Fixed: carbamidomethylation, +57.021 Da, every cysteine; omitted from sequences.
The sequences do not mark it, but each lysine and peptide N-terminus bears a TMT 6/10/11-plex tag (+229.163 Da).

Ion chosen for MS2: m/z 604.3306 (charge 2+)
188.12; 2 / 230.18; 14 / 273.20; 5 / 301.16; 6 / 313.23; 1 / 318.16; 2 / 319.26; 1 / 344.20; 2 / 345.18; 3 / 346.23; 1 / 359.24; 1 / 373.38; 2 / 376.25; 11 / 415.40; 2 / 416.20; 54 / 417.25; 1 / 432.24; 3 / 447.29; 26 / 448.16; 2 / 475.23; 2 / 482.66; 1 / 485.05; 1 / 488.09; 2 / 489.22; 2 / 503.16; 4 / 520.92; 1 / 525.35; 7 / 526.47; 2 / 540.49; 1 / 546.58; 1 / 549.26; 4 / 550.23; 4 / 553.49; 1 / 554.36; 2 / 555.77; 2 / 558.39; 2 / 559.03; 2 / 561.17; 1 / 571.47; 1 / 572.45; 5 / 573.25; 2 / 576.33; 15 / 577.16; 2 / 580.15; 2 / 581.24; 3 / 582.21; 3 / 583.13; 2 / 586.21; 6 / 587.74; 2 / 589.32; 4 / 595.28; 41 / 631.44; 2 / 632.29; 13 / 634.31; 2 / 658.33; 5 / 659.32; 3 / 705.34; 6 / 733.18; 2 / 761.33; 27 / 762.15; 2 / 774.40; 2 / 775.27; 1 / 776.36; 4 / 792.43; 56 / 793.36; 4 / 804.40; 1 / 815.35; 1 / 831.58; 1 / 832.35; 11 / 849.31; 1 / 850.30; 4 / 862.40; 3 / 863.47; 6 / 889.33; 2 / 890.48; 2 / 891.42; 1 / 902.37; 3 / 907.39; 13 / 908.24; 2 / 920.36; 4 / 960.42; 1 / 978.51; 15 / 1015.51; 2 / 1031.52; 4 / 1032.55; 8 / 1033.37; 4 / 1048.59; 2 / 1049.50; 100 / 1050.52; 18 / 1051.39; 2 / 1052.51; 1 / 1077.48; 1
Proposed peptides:
- ADSEEAK, 99%
Calculated mass: 1206.6498 Da
Intensity explained: 50%
Specificity: one end was not made by the enzyme
Residues the ladder does not order: none
Assigned peaks: 273.20 -> a1, 301.16 -> b1, 376.25 -> y1, 416.20 -> b2, 417.25 -> b2+i, 447.29 -> y2, 448.16 -> y2+i, 503.16 -> b3, 558.39 -> y3-H2O, 576.33 -> y3, 577.16 -> y3+i, 595.28 -> prec-H2O²⁺, 632.29 -> b4, 705.34 -> y4, 761.33 -> b5, 762.15 -> b5+i, 774.40 -> y5-H2O, 775.27 -> y5-H2O+i, 792.43 -> y5, 793.36 -> y5+i, 832.35 -> b6, 907.39 -> y6, 908.24 -> y6+i

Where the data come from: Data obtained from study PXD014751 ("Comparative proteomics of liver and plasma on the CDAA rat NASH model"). The biological source of the sample is Rattus norvegicus. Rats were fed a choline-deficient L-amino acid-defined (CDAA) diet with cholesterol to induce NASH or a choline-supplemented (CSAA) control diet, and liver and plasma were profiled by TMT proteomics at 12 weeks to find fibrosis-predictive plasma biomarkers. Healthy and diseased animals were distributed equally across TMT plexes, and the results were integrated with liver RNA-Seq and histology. Recorded for this sample: strain: Han Wistar (RjHan:WI); time: 12 weeks on diet; diet: CDAA and CSAA animals mixed in one TMT plex. enzyme=trypsin. Fragment spectra were generated by CID and measured on Orbitrap Fusion Lumos. Expect fragment mass errors of up to 0.5 m/z.